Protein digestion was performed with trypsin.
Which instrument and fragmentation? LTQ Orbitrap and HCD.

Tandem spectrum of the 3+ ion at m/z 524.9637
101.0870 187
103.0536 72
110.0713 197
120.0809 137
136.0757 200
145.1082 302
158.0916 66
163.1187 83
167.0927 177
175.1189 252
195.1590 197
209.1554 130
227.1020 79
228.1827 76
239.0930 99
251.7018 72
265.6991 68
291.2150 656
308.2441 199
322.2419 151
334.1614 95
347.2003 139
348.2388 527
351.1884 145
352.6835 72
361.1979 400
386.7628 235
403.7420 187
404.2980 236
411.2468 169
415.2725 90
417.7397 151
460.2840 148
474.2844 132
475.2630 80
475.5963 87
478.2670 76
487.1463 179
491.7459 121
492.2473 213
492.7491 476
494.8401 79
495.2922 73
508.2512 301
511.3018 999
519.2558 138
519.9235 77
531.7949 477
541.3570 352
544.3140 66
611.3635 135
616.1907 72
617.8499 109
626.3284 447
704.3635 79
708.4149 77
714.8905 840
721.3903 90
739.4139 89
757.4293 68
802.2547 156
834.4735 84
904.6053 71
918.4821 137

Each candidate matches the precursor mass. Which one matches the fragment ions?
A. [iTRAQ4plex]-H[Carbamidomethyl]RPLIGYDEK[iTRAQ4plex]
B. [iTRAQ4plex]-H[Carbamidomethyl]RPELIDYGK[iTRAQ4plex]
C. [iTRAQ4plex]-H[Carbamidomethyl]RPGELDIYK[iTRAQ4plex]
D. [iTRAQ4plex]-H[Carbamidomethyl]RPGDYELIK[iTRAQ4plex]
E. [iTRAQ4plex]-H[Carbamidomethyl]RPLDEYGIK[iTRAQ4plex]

B
Compare the matched b and y ions: 3 for A, 13 for B, 3 for C, 4 for D and 4 for E.

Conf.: good
Peak annotations:
mz,ion
110.0713,imm(H)
136.0757,imm(Y)
145.1082,tag ion
291.2150,y1
348.2388,y2
352.6835,b4-NH3(2+)
361.1979,b4(2+)
417.7397,b5(2+)
474.2844,b6(2+)
478.2670,b2-NH3
495.2922,b2
511.3018,y3
531.7949,b7(2+)
617.8499,y9(2+)
626.3284,y4
704.3635,b4-NH3
721.3903,b4
739.4139,y5
834.4735,b5